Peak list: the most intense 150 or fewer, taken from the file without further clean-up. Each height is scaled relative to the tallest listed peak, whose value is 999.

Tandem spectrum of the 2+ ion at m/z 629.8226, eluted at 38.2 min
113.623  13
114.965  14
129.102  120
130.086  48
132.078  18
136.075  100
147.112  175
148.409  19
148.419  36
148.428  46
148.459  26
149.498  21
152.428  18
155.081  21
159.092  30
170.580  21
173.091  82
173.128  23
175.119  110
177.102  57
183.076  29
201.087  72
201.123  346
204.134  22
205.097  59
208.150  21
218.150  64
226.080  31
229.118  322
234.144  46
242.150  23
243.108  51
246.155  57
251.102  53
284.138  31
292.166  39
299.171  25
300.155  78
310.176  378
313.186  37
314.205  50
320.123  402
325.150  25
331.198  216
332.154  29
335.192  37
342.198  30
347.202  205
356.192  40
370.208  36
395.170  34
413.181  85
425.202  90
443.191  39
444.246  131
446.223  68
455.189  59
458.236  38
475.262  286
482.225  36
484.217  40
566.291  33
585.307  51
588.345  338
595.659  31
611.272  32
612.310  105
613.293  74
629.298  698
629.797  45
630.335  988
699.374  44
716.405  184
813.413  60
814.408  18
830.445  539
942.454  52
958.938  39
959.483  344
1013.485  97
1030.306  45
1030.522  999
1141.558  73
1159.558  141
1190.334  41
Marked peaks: y1 = 175.119; y2 = 246.155; y3 = 347.202; y4 = 475.262; y5 = 588.345; y6 = 716.405; y7 = 830.445; y8 = 959.483; y9 = 1030.522; y10 = 1159.558; b2 = 229.118; b3 = 300.155; b9 = 1013.485; y4-NH3 = 458.236; y6-NH3 = 699.374; y7-NH3 = 813.413; y8-NH3 = 942.454; y10-H2O = 1141.558; a2 = 201.123; internal TA-H2O = 155.081; internal TA = 173.091; internal EA-H2O = 183.076; internal EA = 201.087; internal QL = 242.150; internal NQ = 243.108; internal NQL = 356.192; internal QLQ = 370.208; internal AENQ = 443.191
Top hit: VEAENQLQTAR (prob. 0.99)
Chemical formula: C51H87N17O20; Calculated mass: 1257.6313 Da; Mass error: -0.5 ppm; Matched intensity: 48%; Backbone bonds with an ion: 10 of 10

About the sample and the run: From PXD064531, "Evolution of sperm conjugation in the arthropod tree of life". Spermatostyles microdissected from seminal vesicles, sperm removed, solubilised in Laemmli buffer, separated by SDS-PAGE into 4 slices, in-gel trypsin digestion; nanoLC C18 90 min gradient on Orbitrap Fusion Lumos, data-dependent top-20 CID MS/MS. Sample details: organism: Cuerna striata; material: spermatostyles (pooled from several males); extract: SDS-PAGE gel slice, in-gel tryptic digest; fraction: gel slice 3. enzyme=trypsin. Spectra from Orbitrap Fusion Lumos.